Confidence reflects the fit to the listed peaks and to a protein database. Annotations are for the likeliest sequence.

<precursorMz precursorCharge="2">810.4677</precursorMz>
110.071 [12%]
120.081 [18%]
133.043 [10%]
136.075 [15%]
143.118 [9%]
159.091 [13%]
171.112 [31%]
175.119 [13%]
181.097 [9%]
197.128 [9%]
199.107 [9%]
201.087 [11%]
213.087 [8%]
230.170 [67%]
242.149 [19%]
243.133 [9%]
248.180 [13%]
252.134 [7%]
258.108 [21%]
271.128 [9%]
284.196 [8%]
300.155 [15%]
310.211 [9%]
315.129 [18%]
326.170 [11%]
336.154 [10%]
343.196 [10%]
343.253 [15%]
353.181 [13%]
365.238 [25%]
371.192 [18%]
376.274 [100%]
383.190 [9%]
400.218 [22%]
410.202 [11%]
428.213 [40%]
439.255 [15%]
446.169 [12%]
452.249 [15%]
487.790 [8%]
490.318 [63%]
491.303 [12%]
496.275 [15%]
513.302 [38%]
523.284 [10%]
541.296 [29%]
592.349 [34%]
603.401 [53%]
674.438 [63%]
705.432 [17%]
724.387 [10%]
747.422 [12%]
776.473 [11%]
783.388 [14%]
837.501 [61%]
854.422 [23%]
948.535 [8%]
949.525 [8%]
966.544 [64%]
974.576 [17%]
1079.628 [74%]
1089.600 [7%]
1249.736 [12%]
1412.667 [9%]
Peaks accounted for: 376.274 y(1); 490.318 y(2); 603.401 y(3); 674.438 y(4); 837.501 y(5); 966.544 y(6); 1079.628 y(7); 1249.736 y(9); 171.112 b(2); 242.149 b(3); 371.192 b(4); 428.213 b(5); 541.296 b(6); 948.535 y(6)-18; 949.525 y(6)-17; 353.181 b(4)-18; 410.202 b(5)-18; 523.284 b(6)-18; 143.118 a(2); 343.196 a(4); 400.218 a(5); 513.302 a(6); 201.087 int. AE; 243.133 int. IE; 258.108 int. GAE; 284.196 int. GII; 300.155 int. EGI; 315.129 int. GAEG; 136.075 Imm-Y; 230.170 tag ion
Likeliest peptide: LGAEGIIEYALNK(tmt)
P(correct): 99%
Modifications: a TMT 6/10/11-plex tag on K13
Chemical formula: C71[13C]4H123N16[15N]O22
Mass error: +4.6 ppm
Bond coverage: 11 of 12
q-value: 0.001

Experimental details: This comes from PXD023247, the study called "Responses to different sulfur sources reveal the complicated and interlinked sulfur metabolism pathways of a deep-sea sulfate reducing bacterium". Sample origin: Oceanidesulfovibrio marinus. Digested with trypsin. MS instrument: Q Exactive Plus | fragmentation: HCD.